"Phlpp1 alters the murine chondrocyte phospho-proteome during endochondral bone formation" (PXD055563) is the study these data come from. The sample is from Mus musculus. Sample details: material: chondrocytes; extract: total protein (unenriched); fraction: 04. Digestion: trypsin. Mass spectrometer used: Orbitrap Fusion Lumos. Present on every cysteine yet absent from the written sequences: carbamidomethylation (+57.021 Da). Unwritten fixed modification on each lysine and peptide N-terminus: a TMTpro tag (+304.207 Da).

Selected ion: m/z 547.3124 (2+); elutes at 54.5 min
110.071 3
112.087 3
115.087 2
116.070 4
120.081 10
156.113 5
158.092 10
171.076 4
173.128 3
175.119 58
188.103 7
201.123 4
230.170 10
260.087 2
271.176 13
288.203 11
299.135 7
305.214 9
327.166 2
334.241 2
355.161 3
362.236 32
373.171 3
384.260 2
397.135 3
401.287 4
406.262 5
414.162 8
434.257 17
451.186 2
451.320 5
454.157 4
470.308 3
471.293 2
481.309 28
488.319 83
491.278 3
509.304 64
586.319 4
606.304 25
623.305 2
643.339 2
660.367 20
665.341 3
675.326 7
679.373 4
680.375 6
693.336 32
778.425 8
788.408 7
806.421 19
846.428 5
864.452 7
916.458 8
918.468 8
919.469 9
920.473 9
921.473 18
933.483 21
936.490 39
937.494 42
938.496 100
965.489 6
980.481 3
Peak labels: y1 +R (175.12), y2 +L (288.20), y3 +L (401.29), y4 +S (488.32), y6 +GD (660.37), b1 +E (434.26), b2 +G (491.28), b3 +D (606.30), b4 +S (693.34), b5 +L (806.42), y1-NH3 (158.09), y2-NH3 (271.18), y3-NH3 (384.26), y4-H2O (470.31), y4-NH3 (471.29), y5-NH3 (586.32), y6-NH3 (643.34), b4-H2O (675.33), b5-H2O (788.41), a1 (406.26), a4 (665.34), a5 (778.43), int(GDS) (260.09), int(GDSL) (373.17), immonium R-NH3 (112.09), tag ion (305.21)
Putative peptide: EGDSLLR, very high, 99%
Calculated mass: 1092.6100 Da; Mass error: +0.2 ppm; Explained intensity: 42%; Measured neutral mass: 1092.610 Da